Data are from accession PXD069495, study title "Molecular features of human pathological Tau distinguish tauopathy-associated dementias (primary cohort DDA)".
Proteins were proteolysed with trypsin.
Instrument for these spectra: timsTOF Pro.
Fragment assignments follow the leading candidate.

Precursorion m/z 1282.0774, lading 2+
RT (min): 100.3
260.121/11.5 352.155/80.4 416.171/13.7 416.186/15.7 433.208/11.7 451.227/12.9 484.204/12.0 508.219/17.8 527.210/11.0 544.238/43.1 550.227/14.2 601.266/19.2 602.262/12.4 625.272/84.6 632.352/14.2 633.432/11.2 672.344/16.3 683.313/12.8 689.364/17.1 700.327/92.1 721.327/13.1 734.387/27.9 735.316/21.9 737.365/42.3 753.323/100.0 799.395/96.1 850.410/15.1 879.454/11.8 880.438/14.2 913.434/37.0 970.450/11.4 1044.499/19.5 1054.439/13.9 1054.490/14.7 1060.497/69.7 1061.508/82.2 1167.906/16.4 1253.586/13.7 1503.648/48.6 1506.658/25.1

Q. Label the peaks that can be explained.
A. 260.121 = a3; 352.155 = y3; 416.171 = b4; 433.208 = y4-H2O; 451.227 = y4; 527.210 = b5-NH3; 544.238 = b5; 601.266 = b6; 625.272 = y5; 683.313 = b7-NH3; 700.327 = b7; 735.316 = y6-H2O; 753.323 = y6; 799.395 = b8; 913.434 = b9; 1060.497 = b10; 1061.508 = b10 13C; 1503.648 = y12

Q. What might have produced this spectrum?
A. DTAQQGVVNFPYDDFIQC[Propionamide]VM[Oxidation]SV
Assignment confidence: 99%

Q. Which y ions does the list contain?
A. y3, y4, y5, y6 and y12.

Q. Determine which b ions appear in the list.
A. b4, b5, b6, b7, b8, b9 and b10.

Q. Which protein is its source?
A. Sorcin (SRI, P30626), residues 177 to 198.